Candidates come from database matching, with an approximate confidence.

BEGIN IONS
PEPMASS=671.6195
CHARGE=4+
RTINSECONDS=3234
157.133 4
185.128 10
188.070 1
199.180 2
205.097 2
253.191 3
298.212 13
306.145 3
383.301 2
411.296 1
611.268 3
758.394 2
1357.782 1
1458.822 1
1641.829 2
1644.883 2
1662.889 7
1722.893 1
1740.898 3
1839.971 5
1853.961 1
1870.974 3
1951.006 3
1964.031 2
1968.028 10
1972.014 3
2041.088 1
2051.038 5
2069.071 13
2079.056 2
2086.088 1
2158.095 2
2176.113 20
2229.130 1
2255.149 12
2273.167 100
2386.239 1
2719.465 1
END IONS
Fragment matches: {"205.097": "y1", "306.145": "y2", "1964.031": "y17", "2079.056": "y18", "2176.113": "y19", "2273.167": "y20", "758.394": "y20^3", "2386.239": "y21", "185.128": "b2", "298.212": "b3", "411.296": "b4", "1644.883": "y14-H2O", "2158.095": "y19-H2O", "2255.149": "y20-H2O", "157.133": "a2", "383.301": "a4", "611.268": "int(PPDATE)"}
Best candidate: LALLPPDATEPHGQLVRDKVVQTW, 90%
Calculated monoisotopic mass: 2682.4493 Da | Error: -0.2 ppm | Intensity explained: 72% | Cleavages seen: 8 of 23 | Source protein: Carbonyl reductase [NADPH] 3 (Cbr3, Q8K354)

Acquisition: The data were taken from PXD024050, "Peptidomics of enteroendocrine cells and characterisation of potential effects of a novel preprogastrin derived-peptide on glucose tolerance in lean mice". Sample organism: Mus musculus. The peptides went into the measurement without being digested by a protease. Spectrometer: Q Exactive.